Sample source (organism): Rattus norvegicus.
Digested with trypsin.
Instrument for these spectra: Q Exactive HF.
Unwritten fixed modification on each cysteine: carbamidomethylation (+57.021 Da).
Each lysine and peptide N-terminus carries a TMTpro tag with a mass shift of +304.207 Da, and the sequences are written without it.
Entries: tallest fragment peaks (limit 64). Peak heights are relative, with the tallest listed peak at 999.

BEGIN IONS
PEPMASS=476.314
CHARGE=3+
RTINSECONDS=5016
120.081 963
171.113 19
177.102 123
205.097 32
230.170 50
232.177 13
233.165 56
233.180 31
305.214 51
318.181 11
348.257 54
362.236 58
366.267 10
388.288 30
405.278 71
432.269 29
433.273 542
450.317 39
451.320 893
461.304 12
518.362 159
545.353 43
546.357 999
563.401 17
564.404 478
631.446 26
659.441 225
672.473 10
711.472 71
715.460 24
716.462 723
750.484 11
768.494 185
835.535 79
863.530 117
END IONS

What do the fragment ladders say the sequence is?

Precursor m/z 476.314 at 3+ works out to 1425.920 Da neutral mass.

y ions, from the C-terminus, starting at water plus a proton (19.018):
y1 451.320: +432.302 = K(+304.21)
y2 564.404: +113.084 = L/I
y3 711.472: +147.068 = F
y4 768.494: +57.022 = G
Step from the final y ion to the whole peptide (MH+): 658.43 = residues not identified by this step

The b ions, taken from the N-terminus, build up from a proton (1.007):
b1 362.236: +361.229 = G with the terminal +304.21
b2 433.273: +71.037 = A
b3 546.357: +113.084 = L/I
b4 659.441: +113.084 = L/I
b5 716.462: +57.021 = G
b6 863.530: +147.068 = F
Last b ion to MH+ minus water: 545.39 = a gap (could be K(+304.21) + L/I, in either order)

Spectrum assigned to GAIIGFLK (calc. 1425.920 Da). The masses do not tell L from I, so that choice is not read from the ladders.

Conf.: high, 99%
Fragment ions: Imm-F 120.08, int(IG) 171.11, int(GF-CO) 177.10, int(GF) 205.10, cleaved tag 305.21, int(IGF) 318.18, b1 362.24, a2 405.28, b2 433.27, y1 451.32, a3 518.36, b3 546.36, y2 564.40, a4 631.45, b4 659.44, y3 711.47, b5 716.46, y4-H2O 750.48, y4 768.49, a6 835.54, b6 863.53